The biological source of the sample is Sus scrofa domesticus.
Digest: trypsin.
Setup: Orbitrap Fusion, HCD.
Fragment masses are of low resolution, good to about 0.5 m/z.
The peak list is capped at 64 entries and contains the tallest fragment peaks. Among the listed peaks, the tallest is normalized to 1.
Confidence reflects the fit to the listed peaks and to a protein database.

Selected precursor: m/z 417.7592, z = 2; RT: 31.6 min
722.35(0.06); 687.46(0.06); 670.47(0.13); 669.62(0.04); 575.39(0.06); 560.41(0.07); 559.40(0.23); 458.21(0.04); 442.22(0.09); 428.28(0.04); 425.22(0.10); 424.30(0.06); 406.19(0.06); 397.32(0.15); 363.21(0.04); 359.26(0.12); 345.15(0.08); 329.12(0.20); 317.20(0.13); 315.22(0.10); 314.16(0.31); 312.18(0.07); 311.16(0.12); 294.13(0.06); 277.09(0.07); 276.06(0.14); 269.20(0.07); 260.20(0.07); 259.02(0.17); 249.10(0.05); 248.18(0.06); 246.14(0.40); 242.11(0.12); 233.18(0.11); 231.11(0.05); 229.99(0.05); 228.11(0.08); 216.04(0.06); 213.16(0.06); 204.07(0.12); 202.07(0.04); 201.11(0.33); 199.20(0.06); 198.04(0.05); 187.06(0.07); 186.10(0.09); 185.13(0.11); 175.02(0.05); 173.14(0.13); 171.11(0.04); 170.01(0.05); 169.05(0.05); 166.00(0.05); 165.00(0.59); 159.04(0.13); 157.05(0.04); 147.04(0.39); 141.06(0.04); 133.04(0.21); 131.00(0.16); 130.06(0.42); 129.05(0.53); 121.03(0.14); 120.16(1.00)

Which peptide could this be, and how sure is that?
FQSLIVK (0.99)

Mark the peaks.
129.05,y1-H2O
147.04,y1
228.11,y2-H2O
246.14,y2
248.18,a2
259.02,b2-NH3
276.06,b2
345.15,b3-H2O
359.26,y3
363.21,b3
458.21,b4-H2O
559.40,y5
560.41,y5 M+1
670.47,y6-NH3 or b6-H2O
687.46,y6